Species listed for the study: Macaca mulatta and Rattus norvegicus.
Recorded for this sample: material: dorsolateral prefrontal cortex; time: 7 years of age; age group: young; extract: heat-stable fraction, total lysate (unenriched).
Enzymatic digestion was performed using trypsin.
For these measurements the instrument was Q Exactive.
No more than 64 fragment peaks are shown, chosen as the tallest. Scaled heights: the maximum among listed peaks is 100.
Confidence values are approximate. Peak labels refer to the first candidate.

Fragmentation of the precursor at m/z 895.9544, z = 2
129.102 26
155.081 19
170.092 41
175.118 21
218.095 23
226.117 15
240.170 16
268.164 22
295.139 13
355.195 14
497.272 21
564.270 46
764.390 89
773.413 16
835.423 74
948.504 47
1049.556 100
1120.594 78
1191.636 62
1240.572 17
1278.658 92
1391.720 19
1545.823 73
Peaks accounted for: y1 +R at 175.118, y6 at 564.270, y8 +SL at 764.390, y9 +A at 835.423, y10 +L at 948.504, y11 +T at 1049.556, y12 +A at 1120.594, y13 +A at 1191.636, y14 +S at 1278.658, y17 +PGL at 1545.823, y17^2+ at 773.413, a2 at 218.095, int PG at 155.081, int PGL at 268.164, int PGLS at 355.195, int PGLSAA at 497.272
First choice: NMPGLSAATLASLGGTSSR
Assignment confidence: 0.99
Molecular formula: C73H127N23O27S
Mass error: -2.8 ppm
Intensity explained: 84%
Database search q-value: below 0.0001
Order not shown by the fragments: N1-M2, P3-L5, S12-L13, G14-S18